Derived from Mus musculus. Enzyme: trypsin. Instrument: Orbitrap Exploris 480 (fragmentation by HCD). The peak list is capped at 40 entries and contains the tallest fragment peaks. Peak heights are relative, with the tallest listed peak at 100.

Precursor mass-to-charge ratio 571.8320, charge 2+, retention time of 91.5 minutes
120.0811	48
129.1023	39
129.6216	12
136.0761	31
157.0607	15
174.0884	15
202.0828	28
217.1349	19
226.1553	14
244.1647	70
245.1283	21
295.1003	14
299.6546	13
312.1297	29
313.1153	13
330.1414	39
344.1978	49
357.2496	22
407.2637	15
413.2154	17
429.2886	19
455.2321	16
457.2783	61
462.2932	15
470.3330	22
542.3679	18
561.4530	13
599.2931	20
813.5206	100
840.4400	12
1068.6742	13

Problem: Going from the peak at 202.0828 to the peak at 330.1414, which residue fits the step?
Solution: A difference of 128.0586 is observed; it matches glutamine (Q), residue mass 128.0586.

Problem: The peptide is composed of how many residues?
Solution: The peptide is 10 residues long.

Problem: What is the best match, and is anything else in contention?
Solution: NSQPFVLLPK (high, 99%)

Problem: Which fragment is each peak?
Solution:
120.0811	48 imm F
129.1023	39 y1-H2O
129.6216	12 unassigned
136.0761	31 unassigned
157.0607	15 unassigned
174.0884	15 a2
202.0828	28 b2
217.1349	19 int. PF-CO
226.1553	14 y2-H2O
244.1647	70 y2
245.1283	21 int. PF
295.1003	14 unassigned
299.6546	13 unassigned
312.1297	29 b3-H2O
313.1153	13 b3-NH3
330.1414	39 b3
344.1978	49 int. PFV
357.2496	22 y3
407.2637	15 y7^2
413.2154	17 unassigned
429.2886	19 unassigned
455.2321	16 unassigned
457.2783	61 int. PFVL
462.2932	15 unassigned
470.3330	22 y4
542.3679	18 unassigned
561.4530	13 unassigned
599.2931	20 unassigned
813.5206	100 y7
840.4400	12 unassigned
1068.6742	13 unassigned

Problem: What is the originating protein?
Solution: Protein Niban 1 (Niban1, Q3UW53), residues 150 to 159.

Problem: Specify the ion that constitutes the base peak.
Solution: What appears at m/z 813.5206 is y7, namely the last 7 residues (PFVLLPK), charge 1+.